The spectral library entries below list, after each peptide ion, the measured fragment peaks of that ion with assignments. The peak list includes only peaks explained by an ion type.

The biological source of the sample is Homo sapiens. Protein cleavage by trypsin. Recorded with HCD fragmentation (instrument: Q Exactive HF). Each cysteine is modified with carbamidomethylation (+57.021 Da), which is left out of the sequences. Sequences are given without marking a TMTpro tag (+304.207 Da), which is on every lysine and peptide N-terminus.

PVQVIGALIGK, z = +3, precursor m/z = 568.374
mz 101.071 abund 11.3 (immonium Q); mz 171.113 abund 5.7 (internal IG); mz 242.150 abund 10.5 (internal IGA);
mz 270.181 abund 5.2 (internal VIG); mz 305.215 abund 9.3 (intact tag); mz 451.320 abund 22.4 (y1);
mz 501.335 abund 26.5 (b2); mz 508.342 abund 100.0 (y2); mz 621.427 abund 40.6 (y3);
mz 629.395 abund 82.1 (b3); mz 728.464 abund 67.0 (b4); mz 734.512 abund 8.0 (y4);
mz 841.549 abund 6.6 (b5); mz 862.571 abund 6.1 (y6); mz 898.571 abund 13.6 (b6);
mz 969.605 abund 22.3 (b7)
How sure: very high

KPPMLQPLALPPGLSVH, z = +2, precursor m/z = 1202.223
mz 110.072 abund 4.3 (immonium H); mz 156.077 abund 20.5 (y1); mz 211.145 abund 1.8 (internal PL);
mz 252.134 abund 2.5 (internal PPG); mz 255.145 abund 3.6 (y2); mz 268.166 abund 1.8 (internal PGL);
mz 282.181 abund 4.2 (internal PLA); mz 305.215 abund 7.1 (intact tag); mz 326.153 abund 1.9 (internal PPM);
mz 342.177 abund 7.4 (y3); mz 355.198 abund 1.7 (internal PGLS); mz 365.219 abund 8.4 (internal LPPG);
mz 439.238 abund 3.7 (internal PPML); mz 452.251 abund 8.9 (internal PPGLS); mz 454.266 abund 1.9 (internal PGLSV);
mz 455.262 abund 1.9 (y4); mz 512.284 abund 6.6 (y5); mz 551.320 abund 11.0 (internal PPGLSV);
mz 567.296 abund 12.8 (internal PPMLQ); mz 609.336 abund 13.2 (y6); mz 688.378 abund 7.8 (y7-H2O);
mz 706.389 abund 100.0 (y7); mz 709.522 abund 11.3 (a1); mz 737.517 abund 79.7 (b1);
mz 757.474 abund 7.4 (b8++); mz 792.994 abund 10.3 (b9++); mz 819.472 abund 4.9 (y8);
mz 834.569 abund 2.0 (b2); mz 1062.665 abund 4.4 (b4); mz 1100.645 abund 3.3 (y11);
mz 1175.747 abund 5.1 (b5); mz 1303.807 abund 12.1 (b6); mz 1513.946 abund 2.1 (b8);
mz 1584.980 abund 8.2 (b9); mz 1666.934 abund 3.8 (y16); mz 1698.065 abund 7.8 (b10)
How sure: very high

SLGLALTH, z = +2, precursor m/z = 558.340
mz 110.072 abund 48.6 (immonium H); mz 156.077 abund 100.0 (y1); mz 185.129 abund 1.2 (internal LA);
mz 215.139 abund 1.7 (internal LT); mz 239.114 abund 14.3 (y2-H2O); mz 257.125 abund 26.6 (y2);
mz 305.215 abund 5.5 (intact tag); mz 364.252 abund 1.2 (a1); mz 370.209 abund 2.9 (y3);
mz 392.246 abund 8.2 (b1); mz 441.248 abund 1.9 (y4); mz 487.319 abund 1.2 (b2-H2O);
mz 505.331 abund 6.8 (b2); mz 549.338 abund 1.5 (p-H2O++); mz 562.353 abund 21.5 (b3);
mz 647.445 abund 7.3 (a4); mz 675.437 abund 30.5 (b4); mz 718.479 abund 3.3 (a5);
mz 746.474 abund 46.6 (b5); mz 831.565 abund 2.9 (a6); mz 859.558 abund 16.4 (b6);
mz 942.603 abund 3.4 (b7-H2O)
How sure: very high

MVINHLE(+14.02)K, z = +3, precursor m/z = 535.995
mz 110.072 abund 100.0 (immonium H); mz 223.156 abund 4.0 (internal HL-CO); mz 224.114 abund 3.7 (internal NH-CO);
mz 228.135 abund 1.8 (internal IN); mz 251.151 abund 4.9 (internal HL); mz 252.110 abund 4.4 (internal NH);
mz 305.215 abund 7.0 (intact tag); mz 365.194 abund 2.2 (internal INH); mz 408.260 abund 3.5 (a1);
mz 422.764 abund 2.3 (y4++); mz 436.256 abund 24.1 (b1); mz 441.745 abund 4.4 (b5-NH3++);
mz 450.259 abund 7.8 (b5++); mz 451.320 abund 3.8 (y1); mz 507.330 abund 3.1 (a2);
mz 576.369 abund 10.0 (y2-H2O); mz 594.379 abund 38.5 (y2); mz 620.415 abund 1.7 (a3);
mz 648.409 abund 22.2 (b3); mz 707.463 abund 20.2 (y3); mz 734.456 abund 5.7 (a4);
mz 762.451 abund 56.9 (b4); mz 844.523 abund 3.3 (y4); mz 871.518 abund 1.7 (a5);
mz 882.485 abund 2.2 (b5-NH3); mz 899.510 abund 3.2 (b5); mz 958.565 abund 1.2 (y5)
How sure: high